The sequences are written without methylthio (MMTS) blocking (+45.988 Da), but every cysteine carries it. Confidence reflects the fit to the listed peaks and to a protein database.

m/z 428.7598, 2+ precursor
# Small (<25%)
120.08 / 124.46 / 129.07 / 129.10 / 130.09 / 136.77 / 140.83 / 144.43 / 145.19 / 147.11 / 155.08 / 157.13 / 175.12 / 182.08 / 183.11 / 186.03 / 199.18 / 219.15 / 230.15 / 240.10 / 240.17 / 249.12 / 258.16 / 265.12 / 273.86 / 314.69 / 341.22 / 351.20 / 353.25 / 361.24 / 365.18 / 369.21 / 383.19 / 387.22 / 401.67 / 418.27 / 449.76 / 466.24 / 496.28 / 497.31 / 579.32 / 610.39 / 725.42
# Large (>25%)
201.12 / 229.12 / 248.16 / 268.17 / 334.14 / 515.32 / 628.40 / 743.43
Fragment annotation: 129.10 y(1)-18, 130.09 y(1)-17, 147.11 y(1), 155.08 int. PG, 201.12 a(2), 229.12 b(2), 230.15 y(2)-18, 248.16 y(2), 258.16 y(5)(2+), 268.17 int. LPG, 361.24 y(3), 369.21 int. PGLT, 383.19 int. DLPG, 418.27 y(4), 496.28 b(5), 497.31 y(5)-18, 515.32 y(5), 610.39 y(6)-18, 628.40 y(6), 725.42 y(7)-18, 743.43 y(7)
Possible sequences: {"IDLPGLTK": 0.99}
Chemical formula: C39H69N9O12
Calculated monoisotopic mass: 855.5066 Da
Bonds covered: 7 of 7
Neutral mass: 855.505 Da
Termini: one end was not made by the enzyme
Order not shown by the fragments: none

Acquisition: Biological source: Marchantia polymorpha. Digested with trypsin. MS instrument: Orbitrap Exploris 480 | fragmentation: HCD.